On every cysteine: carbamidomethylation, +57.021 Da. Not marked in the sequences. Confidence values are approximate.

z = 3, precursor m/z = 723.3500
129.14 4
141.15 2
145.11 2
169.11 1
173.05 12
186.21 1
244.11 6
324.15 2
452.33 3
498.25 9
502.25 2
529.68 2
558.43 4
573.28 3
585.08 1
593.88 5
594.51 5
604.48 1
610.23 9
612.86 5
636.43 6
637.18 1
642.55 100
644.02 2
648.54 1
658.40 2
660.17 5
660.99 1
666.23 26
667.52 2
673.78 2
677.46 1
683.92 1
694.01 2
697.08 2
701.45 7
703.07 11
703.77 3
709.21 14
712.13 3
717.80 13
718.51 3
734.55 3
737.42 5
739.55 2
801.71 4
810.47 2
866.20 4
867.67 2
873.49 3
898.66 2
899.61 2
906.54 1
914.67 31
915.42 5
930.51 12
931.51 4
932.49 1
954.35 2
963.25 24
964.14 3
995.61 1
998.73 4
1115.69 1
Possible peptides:
1. (carb)-EAPPEKSAEAGKGGDQAQQAR: 90%
Modifications: carbamylation on the N-terminus | Theoretical neutral mass: 2167.0254 Da | Precursor mass error: +1.3 ppm | Backbone bonds with an ion: 13 of 20 | Precursor neutral mass: 2167.028 Da
Peak assignments:
m/z 642.55: y19+++
m/z 914.67: y18++
m/z 666.23: y20+++
m/z 963.25: y19++
m/z 717.80: parent-H2O+++
m/z 930.51: y9
m/z 173.05: b1
m/z 610.23: y18+++
m/z 701.45: y6
m/z 244.11: b2
m/z 737.42: y15++
m/z 593.88: y12++
m/z 998.73: y20++
m/z 931.51: y9 M+1
m/z 558.43: y11++
m/z 801.71: y16++
m/z 866.20: y17++
m/z 873.49: y8
m/z 734.55: b15++
m/z 573.28: y5
m/z 529.68: y10++

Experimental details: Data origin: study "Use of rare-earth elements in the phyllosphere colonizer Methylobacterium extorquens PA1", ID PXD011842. The specimen is from Methylorubrum extorquens PA1. The sample: strain: PA1; material: bacterial cells; setting: in planta (Arabidopsis thaliana phyllosphere). The peptides come from proteins digested with trypsin. Recorded with HCD fragmentation (instrument: Orbitrap Fusion). Fragment masses are of low resolution, good to about 0.5 m/z.